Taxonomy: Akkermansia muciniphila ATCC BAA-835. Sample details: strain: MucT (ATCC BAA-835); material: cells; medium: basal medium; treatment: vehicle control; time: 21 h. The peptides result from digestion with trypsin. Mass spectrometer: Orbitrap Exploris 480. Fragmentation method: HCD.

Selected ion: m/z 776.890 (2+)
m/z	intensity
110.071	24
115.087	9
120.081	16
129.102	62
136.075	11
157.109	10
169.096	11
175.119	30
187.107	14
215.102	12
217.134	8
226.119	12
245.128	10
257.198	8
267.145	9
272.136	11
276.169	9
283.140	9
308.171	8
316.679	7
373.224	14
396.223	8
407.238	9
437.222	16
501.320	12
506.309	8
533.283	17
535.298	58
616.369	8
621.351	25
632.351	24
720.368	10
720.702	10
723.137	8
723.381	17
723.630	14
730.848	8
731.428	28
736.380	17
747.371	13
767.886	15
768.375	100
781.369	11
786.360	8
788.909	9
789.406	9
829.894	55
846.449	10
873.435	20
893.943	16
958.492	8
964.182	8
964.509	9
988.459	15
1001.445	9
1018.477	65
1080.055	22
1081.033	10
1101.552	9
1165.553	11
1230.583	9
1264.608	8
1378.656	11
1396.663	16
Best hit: RGPFLNMSDFVNR [highly likely, 90%]
Modified residues: none
Elemental formula: C68H105N21O19S
Bond coverage: 5 of 12
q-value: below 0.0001
Residues the ladder does not order: G2-D9
Assigned peaks:
110.071	24	none
115.087	9	none
120.081	16	imm. F
129.102	62	none
136.075	11	none
157.109	10	y1-H2O
169.096	11	none
175.119	30	y1
187.107	14	none
215.102	12	none
217.134	8	none
226.119	12	none
245.128	10	none
257.198	8	none
267.145	9	none
272.136	11	y2-NH3
276.169	9	none
283.140	9	none
308.171	8	none
316.679	7	none
373.224	14	none
396.223	8	none
407.238	9	none
437.222	16	none
501.320	12	none
506.309	8	none
533.283	17	none
535.298	58	y4
616.369	8	none
621.351	25	none
632.351	24	none
720.368	10	none
720.702	10	none
723.137	8	none
723.381	17	none
723.630	14	none
730.848	8	none
731.428	28	none
736.380	17	none
747.371	13	none
767.886	15	prec-H2O 2+
768.375	100	prec-NH3 2+
781.369	11	none
786.360	8	none
788.909	9	none
789.406	9	none
829.894	55	none
846.449	10	none
873.435	20	none
893.943	16	none
958.492	8	none
964.182	8	none
964.509	9	none
988.459	15	none
1001.445	9	b9-NH3
1018.477	65	b9
1080.055	22	none
1081.033	10	none
1101.552	9	none
1165.553	11	b10
1230.583	9	none
1264.608	8	b11
1378.656	11	b12
1396.663	16	y12
Looks chimeric with: VDPQGLHVVPFKKPTTEELDHDFLWR/4 at m/z 776.66, with b2 215.102, y4 621.351, y5 736.380, b8 846.449, y6 873.435, y7 988.459, y8 1101.552, y9 1230.583